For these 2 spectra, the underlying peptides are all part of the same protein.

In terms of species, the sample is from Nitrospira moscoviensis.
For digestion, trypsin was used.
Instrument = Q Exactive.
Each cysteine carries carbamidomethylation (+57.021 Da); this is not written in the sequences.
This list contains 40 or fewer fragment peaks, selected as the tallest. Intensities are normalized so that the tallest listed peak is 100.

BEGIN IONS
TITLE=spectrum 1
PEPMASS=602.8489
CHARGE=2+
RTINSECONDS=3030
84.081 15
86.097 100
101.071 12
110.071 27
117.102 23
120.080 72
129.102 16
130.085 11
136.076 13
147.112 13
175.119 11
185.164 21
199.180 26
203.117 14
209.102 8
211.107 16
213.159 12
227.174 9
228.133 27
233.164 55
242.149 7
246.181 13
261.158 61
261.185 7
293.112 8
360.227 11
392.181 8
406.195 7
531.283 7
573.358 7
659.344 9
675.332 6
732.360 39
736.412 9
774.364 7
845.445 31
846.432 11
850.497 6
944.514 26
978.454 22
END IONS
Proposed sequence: VQQLYEVVVK
Confidence in the match: 99%
Ion assignments: [(84.081, "immonium K-NH3"), (86.097, "immonium L/I"), (101.071, "immonium Q"), (129.102, "y1-H2O"), (130.085, "y1-NH3"), (136.076, "immonium Y"), (147.112, "y1"), (211.107, "b2-NH3"), (228.133, "b2"), (246.181, "y2"), (392.181, "int. YEV"), (406.195, "int. LYE"), (573.358, "y5")]
Likely interfering peptide: FIVLGSGQVRE (2+), giving b2 261.158, b3 360.227, y4 531.283, y7 732.360, y8 845.445, y9 944.514

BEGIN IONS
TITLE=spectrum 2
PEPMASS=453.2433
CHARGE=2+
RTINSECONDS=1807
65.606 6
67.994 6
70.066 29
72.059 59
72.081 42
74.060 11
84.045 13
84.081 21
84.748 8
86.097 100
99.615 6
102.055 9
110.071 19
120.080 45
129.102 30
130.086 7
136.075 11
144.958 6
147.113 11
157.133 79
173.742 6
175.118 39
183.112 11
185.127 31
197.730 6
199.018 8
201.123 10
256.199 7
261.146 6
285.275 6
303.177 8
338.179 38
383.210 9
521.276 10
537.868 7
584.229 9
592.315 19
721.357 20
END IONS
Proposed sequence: ALEAFAQR
Confidence in the match: 99%
Ion assignments: [(84.045, "immonium E-H2O"), (86.097, "immonium L/I"), (102.055, "immonium E"), (120.080, "immonium F"), (157.133, "a2"), (175.118, "y1"), (185.127, "b2"), (261.146, "y4²⁺"), (303.177, "y2"), (521.276, "y4"), (592.315, "y5"), (721.357, "y6")]

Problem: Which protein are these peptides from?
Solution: Csm6 6H domain-containing protein (NITMOv2_4618, A0A0K2GJ71).

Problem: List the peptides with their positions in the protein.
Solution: ALEAFAQR (294-301), VQQLYEVVVK (392-401).

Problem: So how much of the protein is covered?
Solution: Coverage = 18/418 residues = 4%.